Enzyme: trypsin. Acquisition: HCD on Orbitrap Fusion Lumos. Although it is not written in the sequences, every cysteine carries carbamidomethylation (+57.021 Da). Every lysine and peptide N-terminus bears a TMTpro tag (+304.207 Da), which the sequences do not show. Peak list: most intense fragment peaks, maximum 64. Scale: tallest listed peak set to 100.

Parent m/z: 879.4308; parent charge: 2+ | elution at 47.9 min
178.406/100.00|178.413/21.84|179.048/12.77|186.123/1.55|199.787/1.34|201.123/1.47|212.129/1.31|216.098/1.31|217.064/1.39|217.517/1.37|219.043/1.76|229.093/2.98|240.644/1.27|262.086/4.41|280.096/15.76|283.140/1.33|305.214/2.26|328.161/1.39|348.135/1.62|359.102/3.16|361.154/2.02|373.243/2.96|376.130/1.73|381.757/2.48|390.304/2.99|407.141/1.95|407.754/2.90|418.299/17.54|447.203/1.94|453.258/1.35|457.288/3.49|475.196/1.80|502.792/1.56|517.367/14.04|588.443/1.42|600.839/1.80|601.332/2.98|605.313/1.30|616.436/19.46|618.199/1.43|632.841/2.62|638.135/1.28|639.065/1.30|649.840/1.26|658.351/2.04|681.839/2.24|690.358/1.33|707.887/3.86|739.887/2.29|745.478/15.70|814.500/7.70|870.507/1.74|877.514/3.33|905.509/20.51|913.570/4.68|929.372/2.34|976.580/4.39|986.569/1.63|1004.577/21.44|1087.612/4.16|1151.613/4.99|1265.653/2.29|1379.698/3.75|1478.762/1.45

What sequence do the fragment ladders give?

The precursor at m/z 879.4308, charge 2+, has a neutral mass of 1756.847 Da.

For the b series, read from the N-terminus and start from a proton (1.007):
b1 418.299: +417.292 = L/I with the terminal +304.21
b2 517.367: +99.068 = V
b3 616.436: +99.069 = V
b4 745.478: +129.042 = E
b5 905.509: +160.031 = C(+57.02)
b6 1004.577: +99.068 = V
b7 1151.613: +147.036 = M(+15.99)
b8 1265.653: +114.040 = N
b9 1379.698: +114.045 = N
b10 1478.762: +99.064 = V
From the last b ion to the whole peptide (MH+, less water): 261.08 = a gap consistent with C(+57.02) + T, or M(+15.99) + N

These singly charged ions give only part of the sequence: LVVECVM[+15.9949]NNV(261.08 Da). I and L are not distinguished.

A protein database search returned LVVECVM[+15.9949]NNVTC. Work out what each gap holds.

TC[+57.0215] accounts for the 261.08 gap (calc. 261.078).
Calculated mass 1756.848 Da; observed 1756.847 Da.

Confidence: 99%
Ions assigned: y1 (179.048), y2 (280.096), b1 (418.299), b2 (517.367), b3 (616.436), b4 (745.478), b5 (905.509), b6 (1004.577), b7 (1151.613), b8 (1265.653), b9 (1379.698), b10 (1478.762), y2-H2O (262.086), y3-H2O (361.154), y4-H2O (475.196), b6-H2O (986.569), b7-CH4SO (1087.612), a1 (390.304), a3 (588.443), a5 (877.514), a6 (976.580), int VT (201.123), int NN (229.093), int NNV (328.161), int M[+15.9949]NN (376.130), int CVM[+15.9949] (407.141), intact tag (305.214)